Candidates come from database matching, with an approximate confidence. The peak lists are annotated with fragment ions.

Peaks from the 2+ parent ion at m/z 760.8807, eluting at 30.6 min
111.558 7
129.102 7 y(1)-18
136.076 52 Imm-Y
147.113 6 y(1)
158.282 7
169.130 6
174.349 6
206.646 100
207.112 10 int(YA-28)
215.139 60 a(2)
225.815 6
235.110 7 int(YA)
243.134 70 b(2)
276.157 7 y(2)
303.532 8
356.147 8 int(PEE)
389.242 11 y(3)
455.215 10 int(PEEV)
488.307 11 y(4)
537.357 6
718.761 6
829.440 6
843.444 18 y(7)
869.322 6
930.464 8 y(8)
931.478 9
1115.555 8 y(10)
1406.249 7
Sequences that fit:
1. IEYANSPEEVLEK: 0.99
PTMs: none
Calculated monoisotopic mass: 1519.7406 Da
Intensity explained: 62%
Bonds covered: 8 of 12
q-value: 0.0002
Protein match: UDP-glucose 6-dehydrogenase (PFDSM3638_06755, A0A5C0XW10)
Protein positions: 371-383
Observed mass: 1519.747 Da
Order not fixed by the main ion series: I1-E2, A4-N5, P7-E9

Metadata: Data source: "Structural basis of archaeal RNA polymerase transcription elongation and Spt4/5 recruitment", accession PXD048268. The sample was prepared from Pyrococcus furiosus. His-tag pulldown on MagneHis beads from lysed cells, acetone precipitation, SDS-PAGE with 23 gel slices, in-gel trypsin digestion, C18 nanoLC, Q Exactive HF DDA Top30; Mascot-merged results per lane. Recorded for this sample: strain: HisOnly; material: His-tag affinity eluate from cell lysate; genotype: plasmid expressing 6xHis-tag only; treatment: pulldown bait: His-tag only (control); time: 12 hours growth; medium: half-strength SME with yeast extract, peptone, pyruvate; setting: 95 °C, anaerobic. Digestion enzyme: trypsin. Spectra from Q Exactive HF.